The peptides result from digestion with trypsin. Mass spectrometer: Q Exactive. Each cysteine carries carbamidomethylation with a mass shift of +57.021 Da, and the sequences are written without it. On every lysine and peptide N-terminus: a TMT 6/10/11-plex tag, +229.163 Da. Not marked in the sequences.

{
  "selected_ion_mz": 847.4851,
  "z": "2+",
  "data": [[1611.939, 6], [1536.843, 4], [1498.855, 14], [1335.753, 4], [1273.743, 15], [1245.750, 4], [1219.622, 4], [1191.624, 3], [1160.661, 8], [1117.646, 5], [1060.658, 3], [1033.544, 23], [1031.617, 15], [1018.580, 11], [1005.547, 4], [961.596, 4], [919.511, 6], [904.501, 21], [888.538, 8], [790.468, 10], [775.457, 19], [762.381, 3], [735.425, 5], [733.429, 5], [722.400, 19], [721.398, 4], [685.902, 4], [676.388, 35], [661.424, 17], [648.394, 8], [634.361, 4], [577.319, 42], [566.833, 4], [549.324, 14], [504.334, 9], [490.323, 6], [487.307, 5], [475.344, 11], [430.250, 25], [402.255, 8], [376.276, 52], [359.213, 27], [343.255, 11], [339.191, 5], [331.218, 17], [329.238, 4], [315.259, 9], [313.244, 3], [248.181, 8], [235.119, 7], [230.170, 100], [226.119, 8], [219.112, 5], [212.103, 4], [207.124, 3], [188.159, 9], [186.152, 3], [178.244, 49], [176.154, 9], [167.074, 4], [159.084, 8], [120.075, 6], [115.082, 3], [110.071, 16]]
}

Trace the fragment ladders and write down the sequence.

With m/z 847.4851 and charge 2+, the precursor has a neutral mass of 1692.956 Da.

y ladder, read from the C-terminal end, beginning with water plus a proton (19.018):
y1 376.276: +357.258 = K(+229.16)
y2 475.344: +99.068 = V
y3 661.424: +186.080 = W
y4 790.468: +129.044 = E
y5 919.511: +129.043 = E
y6 1018.580: +99.069 = V
y7 1117.646: +99.066 = V
y9 1335.753: +218.107 = a gap that may be A + F (this step gives no order)
What is left from the last y ion to MH+: 358.21 = E with the terminal +229.16

b series, reading in from the N-terminus, initial value a proton (1.007):
b1 359.213: +358.206 = E with the terminal +229.16
b2 430.250: +71.037 = A
b3 577.319: +147.069 = F
b4 676.388: +99.069 = V
b5 775.457: +99.069 = V
b6 904.501: +129.044 = E
b7 1033.544: +129.043 = E
b8 1219.622: +186.078 = W
Difference between MH+ less water and the last b ion: 456.33 = a gap that may be K(+229.16) + V (this step gives no order)

For the matched peptide, EAFVVEEWVK, the calculated mass is 1692.949 Da.

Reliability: 0.99
Interpreted peaks:
219.112  internal-AF
230.170  whole tag
331.218  a1
359.213  b1
376.276  y1
402.255  a2
430.250  b2
475.344  y2
549.324  a3
577.319  b3
648.394  a4
661.424  y3
676.388  b4
775.457  b5
790.468  y4
904.501  b6
919.511  y5
1005.547  a7
1018.580  y6
1033.544  b7
1117.646  y7
1191.624  a8
1219.622  b8
1335.753  y9